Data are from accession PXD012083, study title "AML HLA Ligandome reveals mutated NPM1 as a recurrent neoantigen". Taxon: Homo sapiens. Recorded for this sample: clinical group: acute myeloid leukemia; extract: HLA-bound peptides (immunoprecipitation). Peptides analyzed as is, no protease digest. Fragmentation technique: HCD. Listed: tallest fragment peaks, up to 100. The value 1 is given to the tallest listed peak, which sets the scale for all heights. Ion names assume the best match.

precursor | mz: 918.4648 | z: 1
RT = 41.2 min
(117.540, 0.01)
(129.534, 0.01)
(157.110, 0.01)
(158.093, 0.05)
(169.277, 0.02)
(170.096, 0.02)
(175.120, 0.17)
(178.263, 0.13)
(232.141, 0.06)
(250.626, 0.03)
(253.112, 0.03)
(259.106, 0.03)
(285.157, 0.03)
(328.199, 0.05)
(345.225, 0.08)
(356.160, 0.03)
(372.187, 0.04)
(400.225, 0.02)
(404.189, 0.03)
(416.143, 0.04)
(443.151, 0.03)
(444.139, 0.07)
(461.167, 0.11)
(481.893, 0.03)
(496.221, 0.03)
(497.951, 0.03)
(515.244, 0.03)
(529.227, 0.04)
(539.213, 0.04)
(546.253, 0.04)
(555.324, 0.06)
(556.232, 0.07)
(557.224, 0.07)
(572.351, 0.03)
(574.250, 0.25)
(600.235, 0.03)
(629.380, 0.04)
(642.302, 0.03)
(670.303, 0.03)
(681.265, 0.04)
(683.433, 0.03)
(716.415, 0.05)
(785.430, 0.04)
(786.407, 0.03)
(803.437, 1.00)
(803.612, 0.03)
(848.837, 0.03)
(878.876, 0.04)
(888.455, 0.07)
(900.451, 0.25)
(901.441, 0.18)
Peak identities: y1 = 175.120, y2 = 232.141, y3 = 345.225, y5 = 572.351, y6 = 629.380, y7 = 716.415, y8 = 803.437, b5 = 461.167, b6 = 574.250, y1-H2O = 157.110, y5-NH3 = 555.324, y8-H2O = 785.430, y8-NH3 = 786.407, b5-H2O = 443.151, b5-NH3 = 444.139, b6-H2O = 556.232, b6-NH3 = 557.224, b7-NH3 = 670.303, a6 = 546.253, prec-H2O = 900.451, prec-NH3 = 901.441, int(SGN) = 259.106, int(GNL) = 285.157, int(SGNL) = 372.187
ID: DSSGNLLGR (confidence 0.99)
Modifications: none; Elemental formula: C36H63N13O15; Precursor error: +0.9 ppm; Backbone bonds with an ion: 8 of 8; Source protein: Cellular tumor antigen p53 (TP53, P04637); Species: Homo sapiens; Order not shown by the fragments: none